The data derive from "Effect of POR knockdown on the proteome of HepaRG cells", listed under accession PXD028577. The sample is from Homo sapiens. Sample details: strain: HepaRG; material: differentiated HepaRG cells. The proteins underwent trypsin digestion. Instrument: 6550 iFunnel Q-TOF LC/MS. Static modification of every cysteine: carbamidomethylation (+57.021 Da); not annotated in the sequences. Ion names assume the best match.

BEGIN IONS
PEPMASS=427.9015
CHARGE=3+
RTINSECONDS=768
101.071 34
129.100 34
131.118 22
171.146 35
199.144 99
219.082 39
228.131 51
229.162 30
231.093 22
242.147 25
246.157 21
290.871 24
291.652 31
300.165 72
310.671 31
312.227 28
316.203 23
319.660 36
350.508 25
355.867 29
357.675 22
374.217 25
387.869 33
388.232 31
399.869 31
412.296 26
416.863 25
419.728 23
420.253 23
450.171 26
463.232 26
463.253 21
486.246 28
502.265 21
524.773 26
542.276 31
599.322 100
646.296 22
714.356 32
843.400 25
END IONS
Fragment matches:
y2 +AR	246.157
y3 +Q	374.217
y4 +Q	502.265
y5 +P	599.322
y5++	300.165
y6 +D	714.356
y6++	357.675
y9++ +LQQ	542.276
b2 +VV	199.144
b3 +L	312.227
y5-NH3++	291.652
a2	171.146
Imm-Q	101.071
Leading candidate: VVLQQDPQQAR
ID confidence: 0.99
Alternatives: -
Chemical formula: C54H92N18O18 | Calculated monoisotopic mass: 1280.6837 Da | Precursor error: -0.8 ppm | Matched intensity: 42% | Backbone bonds with an ion: 7 of 10 | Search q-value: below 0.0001 | Protein match: Periplakin (PPL, O60437)